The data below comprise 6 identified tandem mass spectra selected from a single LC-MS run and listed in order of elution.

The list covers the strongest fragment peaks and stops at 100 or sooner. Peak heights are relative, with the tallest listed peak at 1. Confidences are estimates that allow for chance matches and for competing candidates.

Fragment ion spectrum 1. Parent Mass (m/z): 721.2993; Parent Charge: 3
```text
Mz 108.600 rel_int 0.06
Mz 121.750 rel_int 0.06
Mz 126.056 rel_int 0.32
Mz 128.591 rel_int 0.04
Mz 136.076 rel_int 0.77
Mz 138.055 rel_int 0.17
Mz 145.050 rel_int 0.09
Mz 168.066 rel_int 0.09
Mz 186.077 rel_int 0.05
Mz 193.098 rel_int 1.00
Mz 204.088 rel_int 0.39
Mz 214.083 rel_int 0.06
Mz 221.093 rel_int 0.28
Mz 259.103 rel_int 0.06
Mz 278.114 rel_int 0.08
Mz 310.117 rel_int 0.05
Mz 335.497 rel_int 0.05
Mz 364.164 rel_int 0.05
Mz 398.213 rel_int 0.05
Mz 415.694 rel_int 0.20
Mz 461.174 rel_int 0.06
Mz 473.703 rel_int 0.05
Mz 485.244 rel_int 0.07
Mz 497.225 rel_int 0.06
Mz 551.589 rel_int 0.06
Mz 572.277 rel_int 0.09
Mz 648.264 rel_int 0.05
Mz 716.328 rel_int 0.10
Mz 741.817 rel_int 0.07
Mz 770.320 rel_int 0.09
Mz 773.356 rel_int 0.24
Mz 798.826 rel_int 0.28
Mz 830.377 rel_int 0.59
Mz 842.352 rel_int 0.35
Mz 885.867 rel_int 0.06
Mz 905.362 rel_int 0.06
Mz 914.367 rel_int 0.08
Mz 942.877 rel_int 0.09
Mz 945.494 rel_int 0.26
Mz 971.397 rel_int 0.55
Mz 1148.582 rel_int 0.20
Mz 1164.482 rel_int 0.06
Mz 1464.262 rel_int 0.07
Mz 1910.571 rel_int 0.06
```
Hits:
  GYGGGSSGGGSSSGGGYGGGSSSGGHK | 0.99
Ions assigned:
398.213: y4+
485.244: y5+
572.277: y6+
716.328: y8+
773.356: y9+
830.377: y10+
415.694: y10++
497.225: y11++
1164.482: y14+
741.817: y18++
770.320: y19++
798.826: y20++
842.352: y21++
885.867: y22++
914.367: y23++
942.877: y24++
971.397: y25++
221.093: b2+
278.114: b3+
905.362: y23-H2O++
461.174: b6-H2O+
193.098: a2+
259.103: internal GGGS
136.076: imm(Y)

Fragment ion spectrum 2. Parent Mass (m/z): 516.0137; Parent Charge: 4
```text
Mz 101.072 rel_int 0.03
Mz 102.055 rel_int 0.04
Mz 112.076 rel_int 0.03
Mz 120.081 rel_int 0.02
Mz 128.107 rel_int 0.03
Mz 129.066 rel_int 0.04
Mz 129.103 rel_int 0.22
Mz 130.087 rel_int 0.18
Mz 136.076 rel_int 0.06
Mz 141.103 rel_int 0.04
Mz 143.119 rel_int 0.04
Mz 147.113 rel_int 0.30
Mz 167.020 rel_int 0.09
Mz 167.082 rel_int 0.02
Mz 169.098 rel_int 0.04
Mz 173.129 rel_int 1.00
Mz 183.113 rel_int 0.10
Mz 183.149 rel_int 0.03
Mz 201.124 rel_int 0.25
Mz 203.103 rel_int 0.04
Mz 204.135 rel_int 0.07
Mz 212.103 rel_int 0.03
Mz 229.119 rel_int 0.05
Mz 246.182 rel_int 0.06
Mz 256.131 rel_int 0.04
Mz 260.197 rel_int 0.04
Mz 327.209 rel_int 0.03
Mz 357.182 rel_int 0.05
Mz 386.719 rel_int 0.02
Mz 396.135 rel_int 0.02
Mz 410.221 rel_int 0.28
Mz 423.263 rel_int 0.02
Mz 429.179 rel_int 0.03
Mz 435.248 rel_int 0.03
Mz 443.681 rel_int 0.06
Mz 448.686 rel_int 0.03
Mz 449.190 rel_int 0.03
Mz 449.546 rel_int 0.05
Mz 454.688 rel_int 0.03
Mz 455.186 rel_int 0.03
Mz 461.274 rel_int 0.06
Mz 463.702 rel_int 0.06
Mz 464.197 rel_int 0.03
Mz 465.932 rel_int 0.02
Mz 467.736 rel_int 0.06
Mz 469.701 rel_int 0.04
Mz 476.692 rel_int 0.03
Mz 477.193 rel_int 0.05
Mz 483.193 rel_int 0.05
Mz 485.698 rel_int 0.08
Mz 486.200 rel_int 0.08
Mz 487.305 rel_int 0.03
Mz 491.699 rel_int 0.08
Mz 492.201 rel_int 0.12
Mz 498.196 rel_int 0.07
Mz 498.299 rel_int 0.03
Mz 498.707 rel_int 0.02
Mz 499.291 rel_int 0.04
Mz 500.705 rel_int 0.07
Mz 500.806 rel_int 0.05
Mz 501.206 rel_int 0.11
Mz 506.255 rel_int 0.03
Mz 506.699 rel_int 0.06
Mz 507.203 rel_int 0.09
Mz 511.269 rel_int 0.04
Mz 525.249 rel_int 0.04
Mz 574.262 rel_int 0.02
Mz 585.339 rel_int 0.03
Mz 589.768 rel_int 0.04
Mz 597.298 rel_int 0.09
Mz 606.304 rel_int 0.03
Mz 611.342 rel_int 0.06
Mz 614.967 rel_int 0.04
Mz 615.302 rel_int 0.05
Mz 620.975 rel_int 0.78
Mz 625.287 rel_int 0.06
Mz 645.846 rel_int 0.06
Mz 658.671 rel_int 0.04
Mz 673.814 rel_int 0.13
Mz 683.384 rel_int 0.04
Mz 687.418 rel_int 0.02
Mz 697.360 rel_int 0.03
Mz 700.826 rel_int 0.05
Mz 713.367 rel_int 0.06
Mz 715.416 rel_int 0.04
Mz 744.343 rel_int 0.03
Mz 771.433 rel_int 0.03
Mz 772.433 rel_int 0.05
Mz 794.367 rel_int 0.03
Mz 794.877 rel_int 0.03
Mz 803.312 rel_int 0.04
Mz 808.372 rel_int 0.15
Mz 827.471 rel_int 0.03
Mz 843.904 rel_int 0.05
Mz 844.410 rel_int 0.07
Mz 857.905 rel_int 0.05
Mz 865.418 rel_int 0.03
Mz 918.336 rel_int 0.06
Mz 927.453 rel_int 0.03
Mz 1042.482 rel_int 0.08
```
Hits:
  SLAVRSTPAEDDSRDSQVK | 0.99
Ions assigned:
147.113: y1+
246.182: y2+
461.274: y4+
410.221: y7++
467.736: y8++
525.249: y9++
589.768: y10++
625.287: y11++
673.814: y12++
449.546: y12+++
597.298: y16+++
620.975: y17+++
658.671: y18+++
201.124: b2+
715.416: b7+
129.103: y1-H2O+
130.087: y1-NH3+
183.113: b2-H2O+
173.129: a2+
687.418: a7+
141.103: internal PA-CO
169.098: internal PA
101.072: imm(Q)
102.055: imm(E)

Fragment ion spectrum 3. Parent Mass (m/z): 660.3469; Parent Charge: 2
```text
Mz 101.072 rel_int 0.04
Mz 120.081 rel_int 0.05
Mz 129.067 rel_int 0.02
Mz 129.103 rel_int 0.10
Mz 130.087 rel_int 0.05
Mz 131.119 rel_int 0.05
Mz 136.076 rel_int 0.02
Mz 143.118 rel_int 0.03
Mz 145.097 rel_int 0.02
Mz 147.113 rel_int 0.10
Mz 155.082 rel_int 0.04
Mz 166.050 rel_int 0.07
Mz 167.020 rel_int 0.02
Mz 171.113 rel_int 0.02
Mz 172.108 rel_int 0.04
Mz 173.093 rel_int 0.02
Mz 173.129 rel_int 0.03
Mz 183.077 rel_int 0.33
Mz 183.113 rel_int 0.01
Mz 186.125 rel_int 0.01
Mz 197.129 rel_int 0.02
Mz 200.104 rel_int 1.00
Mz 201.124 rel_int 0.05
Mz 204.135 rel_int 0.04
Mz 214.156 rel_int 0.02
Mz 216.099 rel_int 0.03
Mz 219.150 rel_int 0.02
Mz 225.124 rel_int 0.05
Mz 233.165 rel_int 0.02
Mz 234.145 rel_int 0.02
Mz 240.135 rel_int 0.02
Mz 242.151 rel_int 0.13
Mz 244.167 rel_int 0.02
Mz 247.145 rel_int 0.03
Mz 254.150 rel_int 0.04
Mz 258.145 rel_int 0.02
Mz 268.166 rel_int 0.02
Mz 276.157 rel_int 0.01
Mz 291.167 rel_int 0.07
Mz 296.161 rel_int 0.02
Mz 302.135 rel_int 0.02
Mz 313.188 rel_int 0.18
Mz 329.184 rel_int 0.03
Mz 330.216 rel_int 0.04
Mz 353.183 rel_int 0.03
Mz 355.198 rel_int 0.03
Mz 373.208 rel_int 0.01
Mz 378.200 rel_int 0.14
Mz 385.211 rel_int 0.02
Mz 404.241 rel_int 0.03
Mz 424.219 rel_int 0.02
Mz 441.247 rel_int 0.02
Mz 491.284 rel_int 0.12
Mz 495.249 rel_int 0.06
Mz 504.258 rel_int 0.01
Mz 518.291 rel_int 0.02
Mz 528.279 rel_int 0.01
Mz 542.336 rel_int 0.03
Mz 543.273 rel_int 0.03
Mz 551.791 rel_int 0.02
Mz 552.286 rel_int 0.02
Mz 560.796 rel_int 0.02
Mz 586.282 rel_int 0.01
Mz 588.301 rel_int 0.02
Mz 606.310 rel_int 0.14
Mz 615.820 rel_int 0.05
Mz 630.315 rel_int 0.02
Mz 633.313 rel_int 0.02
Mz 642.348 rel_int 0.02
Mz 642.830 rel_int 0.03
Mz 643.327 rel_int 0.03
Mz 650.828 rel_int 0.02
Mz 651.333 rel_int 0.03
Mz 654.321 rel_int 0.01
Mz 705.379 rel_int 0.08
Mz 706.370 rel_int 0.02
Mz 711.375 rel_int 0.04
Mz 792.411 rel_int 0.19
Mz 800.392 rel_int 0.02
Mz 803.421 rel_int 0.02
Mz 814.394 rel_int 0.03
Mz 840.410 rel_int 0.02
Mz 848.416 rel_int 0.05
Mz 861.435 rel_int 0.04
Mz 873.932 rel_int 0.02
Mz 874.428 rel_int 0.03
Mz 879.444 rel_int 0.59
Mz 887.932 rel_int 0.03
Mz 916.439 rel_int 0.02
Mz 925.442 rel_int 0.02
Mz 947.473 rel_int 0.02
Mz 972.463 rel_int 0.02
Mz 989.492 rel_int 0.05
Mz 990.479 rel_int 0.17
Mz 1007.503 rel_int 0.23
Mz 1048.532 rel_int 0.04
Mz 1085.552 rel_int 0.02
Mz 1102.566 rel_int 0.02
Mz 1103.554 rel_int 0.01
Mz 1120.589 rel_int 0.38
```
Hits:
  AQLQSSVDLSGSK | 0.99
Ions assigned:
147.113: y1+
234.145: y2+
291.167: y3+
378.200: y4+
491.284: y5+
606.310: y6+
705.379: y7+
792.411: y8+
879.444: y9+
1007.503: y10+
504.258: y10++
1120.589: y11+
560.796: y11++
200.104: b2+
313.188: b3+
441.247: b4+
528.279: b5+
129.103: y1-H2O+
130.087: y1-NH3+
588.301: y6-H2O+
861.435: y9-H2O+
989.492: y10-H2O+
990.479: y10-NH3+
495.249: y10-H2O++
1103.554: y11-NH3+
551.791: y11-H2O++
552.286: y11-NH3++
615.820: y12-H2O++
183.077: b2-NH3+
296.161: b3-NH3+
424.219: b4-NH3+
172.108: a2+
173.129: internal LS-CO
183.113: internal LS-H2O
201.124: internal LS
214.156: internal QL-CO
216.099: internal QS
240.135: internal LSG-H2O
242.151: internal QL
258.145: internal LSG
302.135: internal SVD
329.184: internal LQS
101.072: imm(Q)

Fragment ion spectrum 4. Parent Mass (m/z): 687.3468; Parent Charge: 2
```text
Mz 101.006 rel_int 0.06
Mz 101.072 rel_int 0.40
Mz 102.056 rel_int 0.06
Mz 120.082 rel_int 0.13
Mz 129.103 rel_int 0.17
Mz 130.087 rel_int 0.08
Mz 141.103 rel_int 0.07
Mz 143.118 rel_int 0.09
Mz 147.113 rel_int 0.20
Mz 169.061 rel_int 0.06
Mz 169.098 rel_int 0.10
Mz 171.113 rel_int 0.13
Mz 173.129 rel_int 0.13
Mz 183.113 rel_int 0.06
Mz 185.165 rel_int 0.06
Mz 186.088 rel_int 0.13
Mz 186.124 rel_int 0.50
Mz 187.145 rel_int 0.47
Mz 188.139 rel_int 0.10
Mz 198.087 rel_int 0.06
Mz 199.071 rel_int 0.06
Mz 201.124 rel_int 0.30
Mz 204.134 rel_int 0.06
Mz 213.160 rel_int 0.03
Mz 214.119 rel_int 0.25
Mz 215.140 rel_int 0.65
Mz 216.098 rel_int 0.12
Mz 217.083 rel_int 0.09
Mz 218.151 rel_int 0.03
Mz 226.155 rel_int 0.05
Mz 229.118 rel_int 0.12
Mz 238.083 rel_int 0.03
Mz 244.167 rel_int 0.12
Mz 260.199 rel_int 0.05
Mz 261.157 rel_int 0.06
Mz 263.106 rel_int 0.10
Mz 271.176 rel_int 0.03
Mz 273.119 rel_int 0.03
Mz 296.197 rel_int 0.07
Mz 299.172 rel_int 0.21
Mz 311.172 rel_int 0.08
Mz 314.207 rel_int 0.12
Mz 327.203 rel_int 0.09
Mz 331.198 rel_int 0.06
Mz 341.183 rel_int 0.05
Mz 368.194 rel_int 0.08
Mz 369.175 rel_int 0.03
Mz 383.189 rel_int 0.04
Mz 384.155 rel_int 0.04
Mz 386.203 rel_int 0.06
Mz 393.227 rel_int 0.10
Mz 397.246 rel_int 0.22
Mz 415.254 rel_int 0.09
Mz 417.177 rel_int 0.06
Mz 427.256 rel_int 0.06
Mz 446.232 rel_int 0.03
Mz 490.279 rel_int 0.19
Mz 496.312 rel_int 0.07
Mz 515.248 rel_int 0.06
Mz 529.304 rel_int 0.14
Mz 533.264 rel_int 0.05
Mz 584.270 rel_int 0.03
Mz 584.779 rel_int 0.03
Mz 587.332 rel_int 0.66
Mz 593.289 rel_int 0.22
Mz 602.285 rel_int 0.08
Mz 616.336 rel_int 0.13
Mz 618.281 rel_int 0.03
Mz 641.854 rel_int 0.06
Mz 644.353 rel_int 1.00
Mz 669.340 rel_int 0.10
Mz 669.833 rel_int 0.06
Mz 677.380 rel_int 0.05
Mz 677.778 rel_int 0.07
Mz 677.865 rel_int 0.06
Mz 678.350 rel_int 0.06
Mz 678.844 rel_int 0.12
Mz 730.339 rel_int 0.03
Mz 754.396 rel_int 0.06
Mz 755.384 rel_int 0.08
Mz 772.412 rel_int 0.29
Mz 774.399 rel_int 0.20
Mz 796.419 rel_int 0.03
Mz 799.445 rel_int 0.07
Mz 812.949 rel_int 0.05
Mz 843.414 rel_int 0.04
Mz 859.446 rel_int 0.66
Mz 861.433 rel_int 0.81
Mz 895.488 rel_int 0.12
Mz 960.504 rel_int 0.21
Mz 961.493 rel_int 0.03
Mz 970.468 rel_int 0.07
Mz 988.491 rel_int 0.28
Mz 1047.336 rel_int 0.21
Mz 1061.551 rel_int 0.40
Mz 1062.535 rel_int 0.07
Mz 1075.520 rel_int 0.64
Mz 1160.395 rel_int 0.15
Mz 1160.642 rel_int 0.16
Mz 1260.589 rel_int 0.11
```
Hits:
  LGQSESQGPPRAF | 0.99
Ions assigned:
393.227: y3+
490.279: y4+
587.332: y5+
644.353: y6+
772.412: y7+
859.446: y8+
988.491: y9+
1075.520: y10+
171.113: b2+
299.172: b3+
386.203: b4+
515.248: b5+
602.285: b6+
730.339: b7+
755.384: y7-NH3+
970.468: y9-H2O+
593.289: y11-H2O++
368.194: b4-H2O+
369.175: b4-NH3+
584.270: b6-H2O+
143.118: a2+
271.176: a3+
273.119: internal GQS
101.072: imm(Q)
102.056: imm(E)
120.082: imm(F)

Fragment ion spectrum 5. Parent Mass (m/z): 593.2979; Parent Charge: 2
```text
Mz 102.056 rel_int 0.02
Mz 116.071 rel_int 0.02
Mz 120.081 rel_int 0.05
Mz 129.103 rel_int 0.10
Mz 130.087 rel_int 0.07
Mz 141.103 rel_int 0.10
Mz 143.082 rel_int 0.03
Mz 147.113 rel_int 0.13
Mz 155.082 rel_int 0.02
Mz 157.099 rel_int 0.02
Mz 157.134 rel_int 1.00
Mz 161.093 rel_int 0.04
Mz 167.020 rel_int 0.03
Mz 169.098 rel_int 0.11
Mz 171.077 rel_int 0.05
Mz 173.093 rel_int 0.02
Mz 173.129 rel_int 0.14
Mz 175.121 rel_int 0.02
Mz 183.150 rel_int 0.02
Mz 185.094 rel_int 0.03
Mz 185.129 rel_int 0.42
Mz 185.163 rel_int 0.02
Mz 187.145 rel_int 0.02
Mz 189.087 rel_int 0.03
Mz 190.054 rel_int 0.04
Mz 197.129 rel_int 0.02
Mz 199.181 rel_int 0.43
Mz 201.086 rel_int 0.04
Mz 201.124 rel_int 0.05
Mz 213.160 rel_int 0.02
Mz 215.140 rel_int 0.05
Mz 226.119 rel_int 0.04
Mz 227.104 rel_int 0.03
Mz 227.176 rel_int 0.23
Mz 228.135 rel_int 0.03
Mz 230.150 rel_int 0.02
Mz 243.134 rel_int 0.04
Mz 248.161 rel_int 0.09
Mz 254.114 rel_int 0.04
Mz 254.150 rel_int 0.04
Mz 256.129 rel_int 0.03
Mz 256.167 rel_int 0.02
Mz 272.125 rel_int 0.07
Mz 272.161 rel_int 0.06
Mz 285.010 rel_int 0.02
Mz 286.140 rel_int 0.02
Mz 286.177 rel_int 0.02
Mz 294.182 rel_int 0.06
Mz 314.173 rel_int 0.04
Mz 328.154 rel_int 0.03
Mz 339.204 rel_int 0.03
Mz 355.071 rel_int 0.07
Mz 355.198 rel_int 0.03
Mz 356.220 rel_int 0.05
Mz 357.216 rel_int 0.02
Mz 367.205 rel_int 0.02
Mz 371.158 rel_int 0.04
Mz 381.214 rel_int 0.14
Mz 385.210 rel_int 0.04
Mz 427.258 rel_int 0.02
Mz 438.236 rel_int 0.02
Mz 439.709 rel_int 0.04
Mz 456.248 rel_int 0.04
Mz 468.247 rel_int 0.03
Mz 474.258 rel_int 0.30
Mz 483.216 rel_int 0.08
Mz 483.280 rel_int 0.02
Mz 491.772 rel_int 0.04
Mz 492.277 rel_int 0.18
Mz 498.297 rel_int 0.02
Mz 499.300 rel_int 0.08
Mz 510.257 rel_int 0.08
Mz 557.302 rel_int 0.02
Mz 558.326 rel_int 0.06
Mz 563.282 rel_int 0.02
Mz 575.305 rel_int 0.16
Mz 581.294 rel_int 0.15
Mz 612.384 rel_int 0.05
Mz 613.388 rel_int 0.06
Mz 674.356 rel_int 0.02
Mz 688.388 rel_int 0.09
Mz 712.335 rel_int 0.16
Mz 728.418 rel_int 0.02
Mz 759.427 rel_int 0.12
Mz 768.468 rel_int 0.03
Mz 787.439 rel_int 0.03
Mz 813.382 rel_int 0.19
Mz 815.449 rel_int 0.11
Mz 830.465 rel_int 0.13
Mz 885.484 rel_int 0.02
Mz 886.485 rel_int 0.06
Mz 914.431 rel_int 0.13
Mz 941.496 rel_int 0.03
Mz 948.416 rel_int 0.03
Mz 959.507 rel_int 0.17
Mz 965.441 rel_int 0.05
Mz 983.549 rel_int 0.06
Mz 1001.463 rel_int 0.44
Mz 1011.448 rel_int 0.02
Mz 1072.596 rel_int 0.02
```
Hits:
  ALSTTMAESFK | 0.99
Ions assigned:
147.113: y1+
294.182: y2+
381.214: y3+
510.257: y4+
581.294: y5+
712.335: y6+
813.382: y7+
914.431: y8+
1001.463: y9+
185.129: b2+
272.161: b3+
474.258: b5+
129.103: y1-H2O+
130.087: y1-NH3+
563.282: y5-H2O+
254.150: b3-H2O+
355.198: b4-H2O+
456.248: b5-H2O+
157.134: a2+
161.093: internal ST-CO
171.077: internal ST-H2O
173.093: internal AE-CO
173.129: internal LS-CO
189.087: internal ST
201.086: internal AE
201.124: internal LS
102.056: imm(E)
120.081: imm(F)

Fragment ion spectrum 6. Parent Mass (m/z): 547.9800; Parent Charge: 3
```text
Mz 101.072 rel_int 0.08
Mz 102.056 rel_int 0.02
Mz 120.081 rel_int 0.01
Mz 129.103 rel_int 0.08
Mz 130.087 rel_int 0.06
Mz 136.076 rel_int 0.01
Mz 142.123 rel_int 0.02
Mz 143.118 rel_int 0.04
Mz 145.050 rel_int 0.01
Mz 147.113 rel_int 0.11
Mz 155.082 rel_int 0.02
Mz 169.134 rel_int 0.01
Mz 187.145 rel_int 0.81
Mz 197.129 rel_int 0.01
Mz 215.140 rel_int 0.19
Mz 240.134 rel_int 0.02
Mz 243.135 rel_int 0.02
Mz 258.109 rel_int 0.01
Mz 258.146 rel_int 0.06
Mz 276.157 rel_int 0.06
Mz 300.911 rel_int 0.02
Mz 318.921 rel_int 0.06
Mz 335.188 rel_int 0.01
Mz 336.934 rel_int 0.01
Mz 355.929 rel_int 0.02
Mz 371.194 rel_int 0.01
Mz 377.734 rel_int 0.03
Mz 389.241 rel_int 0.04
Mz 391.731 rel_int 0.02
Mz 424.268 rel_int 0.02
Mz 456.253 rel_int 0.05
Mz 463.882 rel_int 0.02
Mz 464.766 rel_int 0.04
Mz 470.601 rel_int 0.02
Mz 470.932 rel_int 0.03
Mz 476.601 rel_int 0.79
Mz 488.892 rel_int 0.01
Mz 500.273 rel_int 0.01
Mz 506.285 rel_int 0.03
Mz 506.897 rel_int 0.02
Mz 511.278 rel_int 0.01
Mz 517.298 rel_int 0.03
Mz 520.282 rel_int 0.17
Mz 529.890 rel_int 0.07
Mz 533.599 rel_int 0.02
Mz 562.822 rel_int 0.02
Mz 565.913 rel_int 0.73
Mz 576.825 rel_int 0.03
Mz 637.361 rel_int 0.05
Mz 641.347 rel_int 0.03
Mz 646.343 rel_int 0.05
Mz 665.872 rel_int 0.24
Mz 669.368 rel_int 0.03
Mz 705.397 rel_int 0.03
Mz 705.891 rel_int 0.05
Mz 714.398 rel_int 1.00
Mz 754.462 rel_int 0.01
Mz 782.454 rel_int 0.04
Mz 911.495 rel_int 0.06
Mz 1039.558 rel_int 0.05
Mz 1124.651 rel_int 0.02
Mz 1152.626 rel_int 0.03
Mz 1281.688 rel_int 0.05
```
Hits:
  TLPGLRTSGIEQLEK | 0.99
Ions assigned:
147.113: y1+
276.157: y2+
389.241: y3+
517.298: y4+
646.343: y5+
637.361: y11++
665.872: y12++
714.398: y13++
476.601: y13+++
215.140: b2+
129.103: y1-H2O+
130.087: y1-NH3+
258.146: y2-H2O+
500.273: y4-NH3+
705.397: y13-H2O++
705.891: y13-NH3++
197.129: b2-H2O+
187.145: a2+
155.082: internal PG
243.135: internal IE
258.109: internal EQ
371.194: internal IEQ
424.268: internal PGLR
101.072: imm(Q)
102.056: imm(E)

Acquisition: Derived from Homo sapiens. Recorded for this sample: material: colorectal tissue, microdissected cells (FFPE); clinical group: normal mucosa. The fragmentation method was HCD.